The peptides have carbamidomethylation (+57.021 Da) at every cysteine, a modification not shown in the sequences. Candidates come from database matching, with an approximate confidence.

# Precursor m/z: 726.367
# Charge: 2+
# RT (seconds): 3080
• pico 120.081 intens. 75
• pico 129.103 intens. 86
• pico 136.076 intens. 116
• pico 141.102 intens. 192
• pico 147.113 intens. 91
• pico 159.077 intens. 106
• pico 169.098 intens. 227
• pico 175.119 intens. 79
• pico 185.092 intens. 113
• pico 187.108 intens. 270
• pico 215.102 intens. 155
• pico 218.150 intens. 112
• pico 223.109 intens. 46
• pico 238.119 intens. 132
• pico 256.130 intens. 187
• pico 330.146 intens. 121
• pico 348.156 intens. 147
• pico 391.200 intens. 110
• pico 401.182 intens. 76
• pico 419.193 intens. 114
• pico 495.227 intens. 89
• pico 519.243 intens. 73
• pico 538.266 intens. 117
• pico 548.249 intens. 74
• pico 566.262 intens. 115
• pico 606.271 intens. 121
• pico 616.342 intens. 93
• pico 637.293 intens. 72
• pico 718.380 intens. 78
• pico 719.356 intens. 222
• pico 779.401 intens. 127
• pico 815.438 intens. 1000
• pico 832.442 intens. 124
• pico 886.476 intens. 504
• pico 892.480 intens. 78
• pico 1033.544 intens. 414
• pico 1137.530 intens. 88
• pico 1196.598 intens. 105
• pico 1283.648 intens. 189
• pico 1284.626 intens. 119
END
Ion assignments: [(175.119, "y1 +R"), (718.380, "y6"), (815.438, "y7 +P"), (886.476, "y8 +A"), (1033.544, "y9 +F"), (1196.598, "y10 +Y"), (1283.648, "y11 +S"), (169.098, "b2 +AP"), (256.130, "b3 +S"), (419.193, "b4 +Y"), (566.262, "b5 +F"), (637.293, "b6 +A"), (238.119, "b3-H2O"), (401.182, "b4-H2O"), (548.249, "b5-H2O"), (141.102, "a2"), (391.200, "a4"), (538.266, "a5"), (185.092, "int PS"), (330.146, "int PSY-H2O"), (348.156, "int PSY"), (495.227, "int PSYF"), (120.081, "immonium F"), (136.076, "immonium Y")]
Candidates, best first:
1. APSYFAPTSNLQR (secure, 98%)
Molecular formula: C65H98N18O20 | From protein: peptidoglycan glycosyltransferase (Pden_2033, A1B3N1) | Protein positions: 278-290 | Species: Paracoccus denitrificans | Order taken from the database: A1-P2, T8-Q12
Probable co-eluting peptide: DVTGTM[Oxidation]ILSDADAK (2+), giving y1 147.113, b2 215.102, y2 218.150, y5 519.243, y6 606.271, y7 719.356, y8 832.442

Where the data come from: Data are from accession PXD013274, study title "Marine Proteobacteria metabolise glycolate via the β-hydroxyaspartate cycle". The origin of the sample is Paracoccus denitrificans PD1222. Proteins were cut into peptides with trypsin. The instrument in this experiment was Q Exactive.